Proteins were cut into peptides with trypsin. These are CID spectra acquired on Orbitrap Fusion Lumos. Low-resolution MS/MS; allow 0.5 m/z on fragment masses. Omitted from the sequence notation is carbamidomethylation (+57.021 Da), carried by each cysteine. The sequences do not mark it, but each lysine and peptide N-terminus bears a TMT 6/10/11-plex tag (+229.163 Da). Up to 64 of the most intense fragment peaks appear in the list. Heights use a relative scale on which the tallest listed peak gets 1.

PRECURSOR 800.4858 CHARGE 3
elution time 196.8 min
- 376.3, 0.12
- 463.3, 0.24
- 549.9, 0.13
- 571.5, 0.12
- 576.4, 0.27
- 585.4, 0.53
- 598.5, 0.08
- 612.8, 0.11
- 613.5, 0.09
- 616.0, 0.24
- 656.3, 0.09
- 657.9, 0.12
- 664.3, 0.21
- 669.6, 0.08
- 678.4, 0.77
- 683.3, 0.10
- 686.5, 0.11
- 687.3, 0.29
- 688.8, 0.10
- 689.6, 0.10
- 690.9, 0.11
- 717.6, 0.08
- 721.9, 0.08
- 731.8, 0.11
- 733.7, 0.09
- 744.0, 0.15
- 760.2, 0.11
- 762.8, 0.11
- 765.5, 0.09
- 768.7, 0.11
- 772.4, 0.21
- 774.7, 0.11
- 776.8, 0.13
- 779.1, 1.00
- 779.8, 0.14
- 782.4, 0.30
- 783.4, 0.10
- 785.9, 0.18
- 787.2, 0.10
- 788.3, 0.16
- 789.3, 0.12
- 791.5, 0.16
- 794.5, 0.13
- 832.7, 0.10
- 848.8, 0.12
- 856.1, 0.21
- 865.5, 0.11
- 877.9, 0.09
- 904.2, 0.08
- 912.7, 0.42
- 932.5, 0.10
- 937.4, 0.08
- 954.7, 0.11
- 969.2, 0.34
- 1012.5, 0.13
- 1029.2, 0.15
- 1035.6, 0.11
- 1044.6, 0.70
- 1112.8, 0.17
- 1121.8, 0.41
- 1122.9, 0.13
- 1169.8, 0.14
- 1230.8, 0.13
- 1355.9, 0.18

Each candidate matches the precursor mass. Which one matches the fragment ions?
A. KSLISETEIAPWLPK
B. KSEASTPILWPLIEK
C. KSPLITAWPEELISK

C = KSPLITAWPEELISK. How many b and y ions does each candidate match? 5 for A, 4 for B and 17 for C.

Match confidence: secure
Fragment ions: 678.4 (b8(2+)), 1044.6 (y7), 585.4 (b7(2+)), 912.7 (b12(2+)), 969.2 (b13(2+)), 782.4 (b10-H2O(2+)), 576.4 (y3), 463.3 (y2), 616.0 (y8(2+)), 856.1 (b11(2+)), 1355.9 (b8), 791.5 (b10(2+)), 1169.8 (b7), 1230.8 (y8), 549.9 (b6(2+)), 794.5 (parent-H2O(3+)), 376.3 (y1), 689.6 (y4), 669.6 (b8-H2O(2+))